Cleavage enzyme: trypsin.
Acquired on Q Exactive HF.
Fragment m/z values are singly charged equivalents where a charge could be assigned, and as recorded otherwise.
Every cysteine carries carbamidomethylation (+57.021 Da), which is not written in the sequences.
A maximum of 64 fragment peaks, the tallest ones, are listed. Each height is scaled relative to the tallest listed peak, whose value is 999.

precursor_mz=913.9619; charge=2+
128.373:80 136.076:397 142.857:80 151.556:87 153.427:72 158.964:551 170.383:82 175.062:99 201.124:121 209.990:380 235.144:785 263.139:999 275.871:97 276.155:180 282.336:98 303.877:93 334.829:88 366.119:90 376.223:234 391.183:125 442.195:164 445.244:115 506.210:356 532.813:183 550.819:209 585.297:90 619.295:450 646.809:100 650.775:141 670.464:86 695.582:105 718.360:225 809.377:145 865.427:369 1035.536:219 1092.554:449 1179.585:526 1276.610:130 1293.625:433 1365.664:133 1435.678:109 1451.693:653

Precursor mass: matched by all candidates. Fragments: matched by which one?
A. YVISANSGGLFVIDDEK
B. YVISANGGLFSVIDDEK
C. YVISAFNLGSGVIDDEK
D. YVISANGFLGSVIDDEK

A fits best. Count the b and y ions that match: 13 for A, 10 for B, 9 for C and 10 for D.

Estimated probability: 0.99
Peak identities: [(136.08, "Y immonium"), (201.12, "int IS"), (235.14, "a2"), (263.14, "b2"), (276.16, "y2"), (376.22, "b3"), (391.18, "y3"), (445.24, "b4-H2O"), (506.21, "y4"), (619.30, "y5"), (718.36, "y6"), (865.43, "y7"), (1035.54, "y9"), (1092.55, "y10"), (1179.59, "y11"), (1276.61, "y12-NH3"), (1293.63, "y12"), (1451.69, "y14")]